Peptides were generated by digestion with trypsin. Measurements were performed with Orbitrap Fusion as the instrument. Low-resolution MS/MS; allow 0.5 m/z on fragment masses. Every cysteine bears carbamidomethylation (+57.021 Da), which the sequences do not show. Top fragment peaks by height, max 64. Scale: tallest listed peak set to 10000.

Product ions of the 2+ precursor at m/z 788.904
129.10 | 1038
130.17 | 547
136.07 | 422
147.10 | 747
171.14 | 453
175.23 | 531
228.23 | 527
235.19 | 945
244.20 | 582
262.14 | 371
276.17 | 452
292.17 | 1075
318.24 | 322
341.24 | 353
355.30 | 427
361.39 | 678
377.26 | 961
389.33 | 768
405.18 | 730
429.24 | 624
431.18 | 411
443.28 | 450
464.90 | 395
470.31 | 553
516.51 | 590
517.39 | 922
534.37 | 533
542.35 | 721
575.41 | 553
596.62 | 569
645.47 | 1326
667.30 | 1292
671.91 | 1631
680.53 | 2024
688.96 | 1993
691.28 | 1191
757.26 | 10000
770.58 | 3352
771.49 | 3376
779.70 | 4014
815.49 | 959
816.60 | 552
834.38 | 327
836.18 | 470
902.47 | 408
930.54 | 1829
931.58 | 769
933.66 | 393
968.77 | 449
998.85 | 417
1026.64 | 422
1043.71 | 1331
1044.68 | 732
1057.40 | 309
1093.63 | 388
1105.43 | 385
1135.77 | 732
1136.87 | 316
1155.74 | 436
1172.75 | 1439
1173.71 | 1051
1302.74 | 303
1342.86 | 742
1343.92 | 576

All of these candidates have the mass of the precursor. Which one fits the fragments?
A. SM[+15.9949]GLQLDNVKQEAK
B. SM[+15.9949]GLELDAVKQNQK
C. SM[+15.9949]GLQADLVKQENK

The peptide is SM[+15.9949]GLELDAVKQNQK (B).

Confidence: secure
Fragment matches: 147.10 [y1 +K] | 389.33 [y3 +NQ] | 517.39 [y4 +Q] | 645.47 [y5 +K] | 930.54 [y8 +DAV] | 1043.71 [y9 +L] | 1172.75 [y10 +E] | 1342.86 [y12 +GL] | 671.91 [y12(2+)] | 235.19 [b2 +SM[+15.9949]] | 292.17 [b3 +G] | 405.18 [b4 +L] | 534.37 [b5 +E] | 1302.74 [b12] | 1026.64 [y9-17] | 1155.74 [y10-17] | 377.26 [a4] | 815.49 [y7 or b8-18] | 779.70 [p-18(2+)] | 931.58 [y8 isotope] | 1044.68 [y9 isotope] | 1173.71 [y10 isotope] | 1343.92 [y12 isotope]